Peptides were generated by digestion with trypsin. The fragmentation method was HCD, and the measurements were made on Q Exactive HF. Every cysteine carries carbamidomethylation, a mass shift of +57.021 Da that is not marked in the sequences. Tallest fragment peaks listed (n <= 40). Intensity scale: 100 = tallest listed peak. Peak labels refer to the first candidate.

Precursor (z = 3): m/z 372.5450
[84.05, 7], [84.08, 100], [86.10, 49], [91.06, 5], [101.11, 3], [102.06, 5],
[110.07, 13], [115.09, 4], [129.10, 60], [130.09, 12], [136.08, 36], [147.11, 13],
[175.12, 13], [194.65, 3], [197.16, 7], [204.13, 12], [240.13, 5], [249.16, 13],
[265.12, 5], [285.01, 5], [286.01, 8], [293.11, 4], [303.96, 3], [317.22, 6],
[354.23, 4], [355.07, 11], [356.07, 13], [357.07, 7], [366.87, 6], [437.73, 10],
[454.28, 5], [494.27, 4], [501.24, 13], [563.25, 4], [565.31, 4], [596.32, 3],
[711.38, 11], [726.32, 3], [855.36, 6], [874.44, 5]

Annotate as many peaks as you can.
147.11 y1
204.13 y2
317.22 y3
454.28 y4
711.38 y6
874.44 y7
437.73 y7 2+
494.27 y8 2+
129.10 y1-H2O
130.09 y1-NH3
565.31 y5-NH3
101.11 a1
366.87 precursor-NH3 3+
84.05 E-H2O immonium
84.08 K-NH3 immonium
86.10 L/I immonium
102.06 E immonium
110.07 H immonium
136.08 Y immonium

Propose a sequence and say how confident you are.
* KLYEQHLGK (prob. 0.99)

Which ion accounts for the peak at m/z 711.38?
m/z 711.38 is y6: the last 6 residues (EQHLGK), charge 1+.